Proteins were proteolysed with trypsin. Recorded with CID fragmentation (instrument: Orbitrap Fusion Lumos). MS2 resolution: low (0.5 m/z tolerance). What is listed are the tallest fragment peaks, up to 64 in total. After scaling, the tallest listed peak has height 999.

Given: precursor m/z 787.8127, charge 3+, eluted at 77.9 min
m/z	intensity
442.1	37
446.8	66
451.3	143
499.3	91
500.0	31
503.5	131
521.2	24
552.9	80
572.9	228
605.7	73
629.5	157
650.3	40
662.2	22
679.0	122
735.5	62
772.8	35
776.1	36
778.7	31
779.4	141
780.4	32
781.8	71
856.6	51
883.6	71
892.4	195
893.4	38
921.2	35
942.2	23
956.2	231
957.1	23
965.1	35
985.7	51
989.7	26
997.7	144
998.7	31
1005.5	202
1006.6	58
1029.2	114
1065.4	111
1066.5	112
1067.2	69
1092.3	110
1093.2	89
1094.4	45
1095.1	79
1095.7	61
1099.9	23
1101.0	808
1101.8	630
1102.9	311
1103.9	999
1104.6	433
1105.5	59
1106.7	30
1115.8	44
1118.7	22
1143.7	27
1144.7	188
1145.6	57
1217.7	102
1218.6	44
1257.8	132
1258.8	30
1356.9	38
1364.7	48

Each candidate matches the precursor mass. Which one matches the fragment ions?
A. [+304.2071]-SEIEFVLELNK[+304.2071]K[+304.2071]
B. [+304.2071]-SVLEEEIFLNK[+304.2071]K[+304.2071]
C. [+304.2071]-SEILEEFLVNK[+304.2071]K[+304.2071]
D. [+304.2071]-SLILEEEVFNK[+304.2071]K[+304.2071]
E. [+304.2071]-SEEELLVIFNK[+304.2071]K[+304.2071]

Answer E: [+304.2071]-SEEELLVIFNK[+304.2071]K[+304.2071]. Matched b and y ion counts: 10 for A, 11 for B, 14 for C, 13 for D and 24 for E.

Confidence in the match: confident
Matched peaks: 451.3 y1, 499.3 y3++, 503.5 b6++, 521.2 b2, 552.9 b7++, 572.9 y4++, 629.5 y5++, 650.3 b3, 679.0 y6++, 735.5 y7++, 779.4 b4, 780.4 b4 isotope, 856.6 y9++, 883.6 y2, 892.4 b5, 893.4 b5 isotope, 921.2 y10++, 956.2 b11++, 985.7 y11++, 997.7 y3, 998.7 y3 isotope, 1005.5 b6, 1006.6 b6 isotope, 1104.6 b7, 1105.5 b7 isotope, 1144.7 y4, 1145.6 y4 isotope, 1217.7 b8, 1218.6 b8 isotope, 1257.8 y5, 1258.8 y5 isotope, 1356.9 y6, 1364.7 b9